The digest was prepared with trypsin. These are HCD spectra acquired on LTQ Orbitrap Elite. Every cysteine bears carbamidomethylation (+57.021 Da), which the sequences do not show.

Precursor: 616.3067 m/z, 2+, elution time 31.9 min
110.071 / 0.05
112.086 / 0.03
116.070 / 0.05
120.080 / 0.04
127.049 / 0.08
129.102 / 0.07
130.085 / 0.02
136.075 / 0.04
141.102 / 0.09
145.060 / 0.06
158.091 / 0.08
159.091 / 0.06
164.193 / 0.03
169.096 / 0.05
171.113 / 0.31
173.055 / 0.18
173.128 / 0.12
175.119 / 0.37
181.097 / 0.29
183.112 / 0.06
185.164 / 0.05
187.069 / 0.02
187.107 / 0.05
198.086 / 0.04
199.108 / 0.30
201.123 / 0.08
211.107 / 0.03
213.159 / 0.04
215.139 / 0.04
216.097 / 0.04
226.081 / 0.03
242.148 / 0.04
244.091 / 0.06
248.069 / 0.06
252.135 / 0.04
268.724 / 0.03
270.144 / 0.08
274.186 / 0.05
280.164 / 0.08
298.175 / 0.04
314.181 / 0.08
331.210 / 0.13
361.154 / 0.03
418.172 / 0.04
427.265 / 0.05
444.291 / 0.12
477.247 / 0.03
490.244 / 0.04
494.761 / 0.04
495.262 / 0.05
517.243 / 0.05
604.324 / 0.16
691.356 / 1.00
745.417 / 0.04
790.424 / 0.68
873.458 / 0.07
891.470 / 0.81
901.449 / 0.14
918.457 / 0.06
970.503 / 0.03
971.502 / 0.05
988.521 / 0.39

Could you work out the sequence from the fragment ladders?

At charge 2+, a precursor m/z of 616.3067 gives a neutral mass of 1230.599 Da.

The y ladder begins at 19.018 (water plus a proton) and is read from the C-terminus:
y1 175.119: +156.101 = R
y2 274.186: +99.067 = V
y3 331.210: +57.024 = G
y4 444.291: +113.081 = L/I
y5 604.324: +160.033 = C(+57.02)
y6 691.356: +87.032 = S
y7 790.424: +99.068 = V
y8 891.470: +101.046 = T
y9 988.521: +97.051 = P
Mass difference, last y ion to MH+: 243.09 = tentatively D + Q, or E + N, or G + W, order unknown

b fragments, read from the N-terminus, starting with one proton (1.007):
b2 173.055: +172.048 = tentatively D + G, order unknown
b3 244.091: +71.036 = A

Sequence with mass gaps: [gap 172.048]APTVSCLGVR. L stands for leucine or isoleucine, which have the same mass.

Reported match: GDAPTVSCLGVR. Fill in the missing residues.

172.048 Da is GD, whose residues add up to 172.048.
Its calculated mass is 1230.603 Da, and the precursor gives 1230.599.

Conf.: 99%
Peak assignments:
* 112.086 = immonium R-NH3
* 141.102 = internal AP-CO
* 145.060 = a2+
* 158.091 = y1-NH3+
* 169.096 = internal AP
* 171.113 = internal LG
* 173.055 = b2+
* 173.128 = internal TV-CO
* 175.119 = y1+
* 181.097 = internal PT-H2O
* 183.112 = internal TV-H2O
* 187.069 = internal DA
* 187.107 = internal VS
* 199.108 = internal PT
* 201.123 = internal TV
* 216.097 = a3+
* 226.081 = b3-H2O+
* 244.091 = b3+
* 248.069 = internal SC
* 252.135 = internal APT-H2O
* 270.144 = internal APT
* 274.186 = y2+
* 280.164 = internal PTV-H2O
* 298.175 = internal PTV
* 314.181 = y3-NH3+
* 331.210 = y3+
* 361.154 = internal SCL
* 418.172 = internal SCLG
* 427.265 = y4-NH3+
* 444.291 = y4+
* 494.761 = y9++
* 495.262 = y9++ iso1
* 604.324 = y5+
* 691.356 = y6+
* 790.424 = y7+
* 873.458 = y8-H2O+
* 891.470 = y8+
* 970.503 = y9-H2O+
* 971.502 = y9-NH3+
* 988.521 = y9+